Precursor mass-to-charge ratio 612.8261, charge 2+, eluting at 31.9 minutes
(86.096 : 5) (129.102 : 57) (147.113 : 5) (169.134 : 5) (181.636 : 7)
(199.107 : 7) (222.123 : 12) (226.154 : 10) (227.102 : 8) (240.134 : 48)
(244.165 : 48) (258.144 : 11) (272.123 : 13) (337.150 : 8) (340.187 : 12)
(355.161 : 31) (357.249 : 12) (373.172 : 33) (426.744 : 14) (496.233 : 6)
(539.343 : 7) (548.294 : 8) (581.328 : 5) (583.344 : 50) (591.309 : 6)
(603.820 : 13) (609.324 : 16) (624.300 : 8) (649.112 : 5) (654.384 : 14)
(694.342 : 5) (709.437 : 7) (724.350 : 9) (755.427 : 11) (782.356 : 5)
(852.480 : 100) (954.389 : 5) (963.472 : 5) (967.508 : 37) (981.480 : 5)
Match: EKDPTAPELPK - 99%
Theoretical neutral mass: 1223.6398 Da | Share of listed intensity explained: 83% | Bond coverage: 8 of 10 | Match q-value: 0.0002 | Neutral mass: 1223.638 Da
Assigned peaks: 147.113 (y1 +K), 244.165 (y2 +P), 357.249 (y3 +L), 583.344 (y5 +PE), 654.384 (y6 +A), 755.427 (y7 +T), 852.480 (y8 +P), 426.744 (y8^2), 967.508 (y9 +D), 258.144 (b2 +EK), 373.172 (b3 +D), 981.480 (b9), 129.102 (y1-18), 226.154 (y2-18), 240.134 (b2-18), 355.161 (b3-18), 624.300 (b6-18), 963.472 (b9-18), 603.820 (parent-18^2), 199.107 (int. PT), 227.102 (int. PE), 340.187 (int. PEL), 609.324 (int. PTAPEL), 86.096 (Imm-L/I)

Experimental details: The sample was obtained from Arabidopsis thaliana. Sample details: genotype: DCS3 overexpression (HA tag); treatment: immunoprecipitation bait DCS3 (HA tag). Proteins were proteolysed with trypsin. Mass spectrometer: Orbitrap Fusion. Fragmentation method: HCD.